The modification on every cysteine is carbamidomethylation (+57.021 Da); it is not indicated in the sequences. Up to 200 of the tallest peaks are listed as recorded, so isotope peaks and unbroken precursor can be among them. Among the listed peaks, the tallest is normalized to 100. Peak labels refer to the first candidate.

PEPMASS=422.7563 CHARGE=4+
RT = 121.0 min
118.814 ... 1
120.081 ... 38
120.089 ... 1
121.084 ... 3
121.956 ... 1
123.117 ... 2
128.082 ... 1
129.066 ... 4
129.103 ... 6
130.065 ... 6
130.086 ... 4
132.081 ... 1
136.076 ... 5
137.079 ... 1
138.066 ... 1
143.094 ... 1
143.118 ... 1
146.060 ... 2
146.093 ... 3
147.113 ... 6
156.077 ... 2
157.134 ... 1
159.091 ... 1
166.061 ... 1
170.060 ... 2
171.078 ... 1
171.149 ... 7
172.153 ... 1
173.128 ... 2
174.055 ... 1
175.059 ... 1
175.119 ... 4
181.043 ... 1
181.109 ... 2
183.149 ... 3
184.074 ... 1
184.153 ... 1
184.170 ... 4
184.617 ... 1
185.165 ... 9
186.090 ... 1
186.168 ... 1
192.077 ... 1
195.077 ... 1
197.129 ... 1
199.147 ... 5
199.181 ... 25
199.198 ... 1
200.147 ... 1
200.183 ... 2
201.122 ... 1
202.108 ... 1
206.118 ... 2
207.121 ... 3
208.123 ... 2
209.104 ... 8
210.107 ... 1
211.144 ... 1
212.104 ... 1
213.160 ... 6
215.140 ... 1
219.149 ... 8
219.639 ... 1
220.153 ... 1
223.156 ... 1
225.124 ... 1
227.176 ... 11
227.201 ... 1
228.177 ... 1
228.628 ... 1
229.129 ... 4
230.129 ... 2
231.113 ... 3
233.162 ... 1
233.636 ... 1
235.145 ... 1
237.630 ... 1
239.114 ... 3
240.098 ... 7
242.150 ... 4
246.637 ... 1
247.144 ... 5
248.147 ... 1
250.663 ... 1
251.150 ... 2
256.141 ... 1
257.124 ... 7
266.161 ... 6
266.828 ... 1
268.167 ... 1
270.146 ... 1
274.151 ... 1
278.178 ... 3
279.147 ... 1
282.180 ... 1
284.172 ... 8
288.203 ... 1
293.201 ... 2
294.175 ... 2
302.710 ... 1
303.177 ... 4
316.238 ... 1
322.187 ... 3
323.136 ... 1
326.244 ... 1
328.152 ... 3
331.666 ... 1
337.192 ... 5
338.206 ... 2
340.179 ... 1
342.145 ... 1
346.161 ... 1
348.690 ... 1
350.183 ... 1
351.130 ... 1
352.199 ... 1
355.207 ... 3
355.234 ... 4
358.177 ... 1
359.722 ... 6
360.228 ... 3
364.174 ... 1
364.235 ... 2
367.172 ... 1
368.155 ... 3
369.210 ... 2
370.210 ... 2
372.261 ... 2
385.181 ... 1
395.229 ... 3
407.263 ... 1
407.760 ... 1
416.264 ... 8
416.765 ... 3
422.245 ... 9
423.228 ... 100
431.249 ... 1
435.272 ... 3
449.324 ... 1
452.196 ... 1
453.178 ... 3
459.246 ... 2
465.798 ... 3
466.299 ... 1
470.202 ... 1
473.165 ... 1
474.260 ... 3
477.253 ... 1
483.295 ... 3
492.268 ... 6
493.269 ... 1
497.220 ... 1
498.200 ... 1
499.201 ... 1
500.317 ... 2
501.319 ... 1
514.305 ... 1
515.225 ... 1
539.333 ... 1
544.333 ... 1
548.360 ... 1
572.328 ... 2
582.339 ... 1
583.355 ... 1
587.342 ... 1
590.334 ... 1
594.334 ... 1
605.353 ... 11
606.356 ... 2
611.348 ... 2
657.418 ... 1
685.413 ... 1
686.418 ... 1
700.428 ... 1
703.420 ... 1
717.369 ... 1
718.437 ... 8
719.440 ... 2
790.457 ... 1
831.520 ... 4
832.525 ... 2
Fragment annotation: F immonium = 120.081 | F immonium M+1 = 121.084 | y1-H2O = 129.103 | y1-NH3 = 130.086 | y1 = 147.113 | internal HA-CO = 181.109 | internal VL-CO = 185.165 | internal VL-CO M+1 = 186.168 | a2 = 199.181 | a2 M+1 = 200.183 | internal HA = 209.104 | internal HA M+1 = 210.107 | internal VL = 213.160 | internal FV-CO = 219.149 | internal FV-CO M+1 = 220.153 | internal LH-CO = 223.156 | b2 = 227.176 | b2 M+1 = 228.177 | internal QQ-CO = 229.129 | internal IQ = 242.150 | y4²⁺ = 246.637 | internal FV = 247.144 | internal FV M+1 = 248.147 | internal LH = 251.150 | internal QQ = 257.124 | y2-H2O = 266.161 | y2 = 284.172 | y5²⁺ = 303.177 | internal LHA = 322.187 | internal VLL = 326.244 | b3-NH3 = 338.206 | internal HAH = 346.161 | y3 = 355.207 | b3 = 355.234 | y6²⁺ = 359.722 | internal FVL = 360.228 | internal LLH = 364.235 | internal IQQ = 370.210 | internal QQQ = 385.181 | y7²⁺ = 416.264 | y7²⁺ M+1 = 416.765 | internal LLHA = 435.272 | internal LHAH = 459.246 | y8²⁺ = 465.798 | y8²⁺ M+1 = 466.299 | y4-H2O = 474.260 | b4 = 483.295 | y4 = 492.268 | y4 M+1 = 493.269 | y9²⁺ = 539.333 | a5 = 583.355 | y5 = 605.353 | y5 M+1 = 606.356 | b5 = 611.348 | y6 = 718.437 | y6 M+1 = 719.440 | y7 = 831.520 | y7 M+1 = 832.525
Interpretation: LIQQQFVLLLHAHK 99%
Elemental formula: C80H130N22O18
Precursor mass error: +1.6 ppm
Bonds covered: 12 of 13
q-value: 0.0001
Protein: histone acetyltransferase (cbp-3, Q7JMS5)

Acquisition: Species listed for the study: Caenorhabditis elegans and Homo sapiens. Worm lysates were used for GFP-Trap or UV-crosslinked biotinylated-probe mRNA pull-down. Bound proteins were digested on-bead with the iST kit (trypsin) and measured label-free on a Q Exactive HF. Digestion enzyme: trypsin. Mass spectrometer Q Exactive HF, fragmentation HCD.